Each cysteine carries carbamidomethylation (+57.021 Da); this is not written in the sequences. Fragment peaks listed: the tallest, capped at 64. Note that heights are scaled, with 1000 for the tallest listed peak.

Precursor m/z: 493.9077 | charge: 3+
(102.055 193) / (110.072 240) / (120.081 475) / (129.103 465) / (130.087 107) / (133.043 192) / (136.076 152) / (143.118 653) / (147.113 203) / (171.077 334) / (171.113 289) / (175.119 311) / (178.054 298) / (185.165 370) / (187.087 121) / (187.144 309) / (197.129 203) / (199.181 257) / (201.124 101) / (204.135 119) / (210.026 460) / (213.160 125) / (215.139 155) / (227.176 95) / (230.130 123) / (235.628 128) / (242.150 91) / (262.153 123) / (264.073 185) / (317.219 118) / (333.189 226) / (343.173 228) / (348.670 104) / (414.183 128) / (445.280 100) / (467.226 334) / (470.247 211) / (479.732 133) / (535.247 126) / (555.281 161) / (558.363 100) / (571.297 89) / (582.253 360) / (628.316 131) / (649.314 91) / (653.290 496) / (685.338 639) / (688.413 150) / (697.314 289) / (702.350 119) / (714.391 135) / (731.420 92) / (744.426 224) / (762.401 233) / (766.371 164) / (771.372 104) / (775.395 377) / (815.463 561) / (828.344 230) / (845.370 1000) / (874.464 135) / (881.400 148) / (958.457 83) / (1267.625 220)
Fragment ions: y1 +R = 175.119 | y3 +YE = 467.226 | y4 +D = 582.253 | y5 +A = 653.290 | y6 +I = 766.371 | y7 +D = 881.400 | b2 +QL = 242.150 | b6-17 = 697.314 | b6-18^2 = 348.670 | E immonium = 102.055 | Y immonium = 136.076
Top candidate: QLDNKDIADYER, probability 99%
Mods: none | Chemical formula: C62H98N18O24 | Theoretical neutral mass: 1478.7001 Da | Intensity explained: 18% | Bond coverage: 7 of 11 | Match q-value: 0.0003 | Order not shown by the fragments: Q1-L2, D3-K5, Y10-E11

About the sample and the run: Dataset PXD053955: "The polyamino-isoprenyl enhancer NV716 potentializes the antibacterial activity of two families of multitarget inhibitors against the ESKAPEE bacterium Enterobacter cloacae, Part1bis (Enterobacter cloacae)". Taxon: Enterobacter cloacae. The sample: strain: ATCC 23355; material: cell lysate; extract: streptavidin enrichment of click-labelled proteins. Enzyme: trypsin. The experiment used Q Exactive Plus as its mass spectrometer. Note that fragments of known charge are reported as if singly charged.